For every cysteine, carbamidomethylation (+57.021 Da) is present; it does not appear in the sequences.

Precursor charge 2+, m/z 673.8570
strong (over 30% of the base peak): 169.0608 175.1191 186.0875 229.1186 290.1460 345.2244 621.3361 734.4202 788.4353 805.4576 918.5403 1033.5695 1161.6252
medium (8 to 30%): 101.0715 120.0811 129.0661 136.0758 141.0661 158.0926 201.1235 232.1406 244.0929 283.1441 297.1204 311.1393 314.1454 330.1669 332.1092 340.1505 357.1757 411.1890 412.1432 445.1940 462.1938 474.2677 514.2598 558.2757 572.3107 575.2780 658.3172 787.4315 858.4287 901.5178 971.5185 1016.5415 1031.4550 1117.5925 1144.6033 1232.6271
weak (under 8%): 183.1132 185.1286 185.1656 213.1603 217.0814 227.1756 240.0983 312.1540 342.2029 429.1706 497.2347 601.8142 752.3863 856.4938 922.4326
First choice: GQQDLALFEIGR [99%]
Modifications: none
Theoretical neutral mass: 1345.6990 Da
Mass error: +0.3 ppm
Explained intensity: 68%
Bond coverage: 10 of 11
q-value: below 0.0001
Source protein: Phenylalanine--tRNA ligase beta subunit (pheT, Q0RFA4)
Protein positions: 615-626
Protein's organism: Frankia alni
Measured neutral mass: 1345.699 Da
Order not shown by the fragments: G1-Q2
Fragment annotation:
m/z 101.0715: imm(Q)
m/z 120.0811: imm(F)
m/z 158.0926: a2+
m/z 169.0608: b2-NH3+
m/z 175.1191: y1+
m/z 185.1286: internal LA
m/z 186.0875: b2+
m/z 201.1235: internal DL-CO
m/z 229.1186: internal DL
m/z 232.1406: y2+
m/z 244.0929: internal QD
m/z 297.1204: b3-NH3+
m/z 314.1454: b3+
m/z 345.2244: y3+
m/z 357.1757: internal QDL
m/z 412.1432: b4-NH3+
m/z 429.1706: b4+
m/z 474.2677: y4+
m/z 572.3107: y10-H2O++
m/z 621.3361: y5+
m/z 734.4202: y6+
m/z 788.4353: y7-NH3+
m/z 805.4576: y7+
m/z 901.5178: y8-NH3+
m/z 918.5403: y8+
m/z 1016.5415: y9-NH3+
m/z 1033.5695: y9+
m/z 1144.6033: y10-NH3+
m/z 1161.6252: y10+

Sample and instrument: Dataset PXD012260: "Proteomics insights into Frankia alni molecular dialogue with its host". Source organism: Frankia alni ACN14a. Sample conditions: strain: ACN14a. The digest was prepared with trypsin. The instrument used was Q Exactive.